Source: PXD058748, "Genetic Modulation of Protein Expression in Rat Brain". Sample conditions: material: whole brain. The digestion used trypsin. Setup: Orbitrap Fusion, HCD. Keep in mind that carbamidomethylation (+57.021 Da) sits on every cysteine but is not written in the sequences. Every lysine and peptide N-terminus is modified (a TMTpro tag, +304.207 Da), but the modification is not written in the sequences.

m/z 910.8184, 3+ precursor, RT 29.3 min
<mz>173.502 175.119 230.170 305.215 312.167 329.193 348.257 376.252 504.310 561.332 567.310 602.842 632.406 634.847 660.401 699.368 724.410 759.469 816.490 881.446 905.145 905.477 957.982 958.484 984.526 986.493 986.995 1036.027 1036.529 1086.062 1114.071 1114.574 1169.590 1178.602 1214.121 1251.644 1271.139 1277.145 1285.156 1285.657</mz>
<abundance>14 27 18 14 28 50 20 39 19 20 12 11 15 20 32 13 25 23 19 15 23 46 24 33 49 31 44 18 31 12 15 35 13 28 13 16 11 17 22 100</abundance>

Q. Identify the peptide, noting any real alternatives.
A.
- AQGVVGPGPHEEQRPYPQGLPGR	0.99

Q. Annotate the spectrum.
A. y1 = 175.119; y3 = 329.193; y7 = 724.410; y9 = 984.526; y11^2 = 634.847; y12^2 = 699.368; y17^2 = 957.982; y18^2 = 986.493; y19^2 = 1036.027; y21^2 = 1114.071; b1 = 376.252; b2 = 504.310; b3 = 561.332; b4 = 660.401; b5 = 759.469; b6 = 816.490; b10^2 = 602.842; y3-NH3 = 312.167; y22-NH3^2 = 1169.590; a1 = 348.257; a4 = 632.406; p-NH3^3 = 905.145; cleaved tag = 305.215; p-NH3^3 M+1 = 905.477; y17^2 M+1 = 958.484; y18^2 M+1 = 986.995; y19^2 M+1 = 1036.529; y21^2 M+1 = 1114.574

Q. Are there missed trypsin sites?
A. Missed cleavages: none.

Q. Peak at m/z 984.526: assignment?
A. mz=984.526; ion=y9; description=the last 9 residues (PYPQGLPGR), charge 1+

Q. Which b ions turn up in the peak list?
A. b1, b2, b3, b4, b5, b6 and b10.